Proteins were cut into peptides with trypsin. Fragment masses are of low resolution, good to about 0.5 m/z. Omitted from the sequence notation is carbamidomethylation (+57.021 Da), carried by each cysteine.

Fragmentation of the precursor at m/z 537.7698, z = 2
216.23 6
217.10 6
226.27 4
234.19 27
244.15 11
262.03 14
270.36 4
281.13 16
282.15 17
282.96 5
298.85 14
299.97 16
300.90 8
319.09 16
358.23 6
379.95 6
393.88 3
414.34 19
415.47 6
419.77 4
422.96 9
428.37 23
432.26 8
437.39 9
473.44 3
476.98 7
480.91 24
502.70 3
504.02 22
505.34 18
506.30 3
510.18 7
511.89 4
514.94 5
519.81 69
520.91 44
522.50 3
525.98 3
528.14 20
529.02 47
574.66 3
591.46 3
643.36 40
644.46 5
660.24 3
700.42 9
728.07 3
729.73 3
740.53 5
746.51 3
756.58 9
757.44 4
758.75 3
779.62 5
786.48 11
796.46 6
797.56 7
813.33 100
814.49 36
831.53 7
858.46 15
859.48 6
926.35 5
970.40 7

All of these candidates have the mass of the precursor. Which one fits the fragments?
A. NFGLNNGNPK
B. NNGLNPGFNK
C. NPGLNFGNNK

NFGLNNGNPK, candidate A. Matches among the b and y ions: 13 for A, 3 for B and 5 for C.

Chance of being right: 0.99
Annotated peaks: 244.15: y2, 358.23: y3, 643.36: y6, 813.33: y8, 480.91: y9(2+), 262.03: b2, 319.09: b3, 432.26: b4, 660.24: b6, 528.14: b5-H2O, 234.19: a2, 529.02: p-H2O(2+), 644.46: y6 isotope, 814.49: y8 isotope